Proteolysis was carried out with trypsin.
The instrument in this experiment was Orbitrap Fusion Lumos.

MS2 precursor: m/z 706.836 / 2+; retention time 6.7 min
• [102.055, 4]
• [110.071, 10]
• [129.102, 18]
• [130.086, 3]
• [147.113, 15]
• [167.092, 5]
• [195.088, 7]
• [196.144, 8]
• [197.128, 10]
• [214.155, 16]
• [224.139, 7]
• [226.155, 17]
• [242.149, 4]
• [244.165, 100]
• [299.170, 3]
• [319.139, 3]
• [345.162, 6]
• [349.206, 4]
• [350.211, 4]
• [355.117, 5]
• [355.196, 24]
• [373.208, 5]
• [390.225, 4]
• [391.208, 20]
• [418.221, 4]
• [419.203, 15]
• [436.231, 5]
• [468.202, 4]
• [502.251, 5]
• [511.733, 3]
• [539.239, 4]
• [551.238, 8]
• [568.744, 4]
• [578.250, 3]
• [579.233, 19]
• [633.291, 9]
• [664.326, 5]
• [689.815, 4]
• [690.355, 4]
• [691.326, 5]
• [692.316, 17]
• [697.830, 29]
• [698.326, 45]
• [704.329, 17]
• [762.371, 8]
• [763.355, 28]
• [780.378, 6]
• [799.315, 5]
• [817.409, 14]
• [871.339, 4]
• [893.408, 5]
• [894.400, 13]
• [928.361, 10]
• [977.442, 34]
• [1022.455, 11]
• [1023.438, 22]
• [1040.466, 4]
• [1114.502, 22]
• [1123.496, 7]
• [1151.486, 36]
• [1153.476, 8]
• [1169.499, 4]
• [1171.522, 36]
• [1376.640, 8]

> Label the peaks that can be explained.
102.055 Imm-E | 110.071 Imm-H | 129.102 y1-H2O | 130.086 y1-NH3 | 147.113 y1 | 167.092 GH-CO internal | 195.088 GH internal | 214.155 a2 | 224.139 b2-H2O | 226.155 y2-H2O | 242.149 b2 | 244.165 y2 | 299.170 b3 | 345.162 C(cam)LA internal | 355.117 GHC(cam) internal | 355.196 y3-H2O | 373.208 y3 | 418.221 b4-H2O | 419.203 b4-NH3 | 436.231 b4 | 468.202 LGHC(cam) internal | 502.251 y4 | 511.733 b9-H2O^2 | 578.250 b5-H2O | 579.233 b5-NH3 | 633.291 y5 | 692.316 b6-NH3 | 697.830 precursor-H2O^2 | 698.326 precursor-NH3^2 | 704.329 y6 | 762.371 b7-H2O | 763.355 b7-NH3 | 780.378 b7 | 817.409 y7 | 893.408 b8-H2O | 894.400 b8-NH3 | 977.442 y8 | 1022.455 b9-H2O | 1023.438 b9-NH3 | 1040.466 b9 | 1114.502 y9 | 1151.486 b10-H2O | 1169.499 b10 | 1171.522 y10

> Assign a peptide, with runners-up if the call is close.
QLGHC(cam)LAMEEPK
Reliability: high
Runners-up: nothing close

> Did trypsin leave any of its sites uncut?
None were missed.

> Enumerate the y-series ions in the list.
y1, y2, y3, y4, y5, y6, y7, y8, y9 and y10.